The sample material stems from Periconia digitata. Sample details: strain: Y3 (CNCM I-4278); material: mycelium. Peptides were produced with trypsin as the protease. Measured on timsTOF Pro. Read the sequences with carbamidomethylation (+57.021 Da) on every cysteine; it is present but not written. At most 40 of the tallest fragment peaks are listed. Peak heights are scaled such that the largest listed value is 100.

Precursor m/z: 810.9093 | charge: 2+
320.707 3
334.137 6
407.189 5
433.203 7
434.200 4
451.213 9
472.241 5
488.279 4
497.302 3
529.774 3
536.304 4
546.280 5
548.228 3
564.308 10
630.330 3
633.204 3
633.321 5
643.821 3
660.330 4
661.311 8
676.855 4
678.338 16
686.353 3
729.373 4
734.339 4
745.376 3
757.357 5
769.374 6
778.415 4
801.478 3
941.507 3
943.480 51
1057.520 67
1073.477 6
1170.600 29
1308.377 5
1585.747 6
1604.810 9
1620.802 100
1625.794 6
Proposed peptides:
1. YSTVINPTDAANNLK - fairly high, 90%
Explained intensity: 74%; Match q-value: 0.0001; Protein: SURP motif domain-containing protein (PDIGIT_LOCUS9086, A0A9W4UJ75); Location: 464-478; Taxon: Periconia digitata; Neutral mass: 1619.804 Da; Order not shown by the fragments: S2-V4, P7-T8, D9-A11, N12-K15
Identified fragments: 488.279 y4, 745.376 y7, 943.480 y9, 472.241 y9 2+, 1057.520 y10, 1170.600 y11, 729.373 y14 2+, 451.213 b4, 678.338 b6, 676.855 y13-H2O 2+, 334.137 b3-H2O, 433.203 b4-H2O, 546.280 b5-H2O, 660.330 b6-H2O, 661.311 b6-NH3, 1620.802 p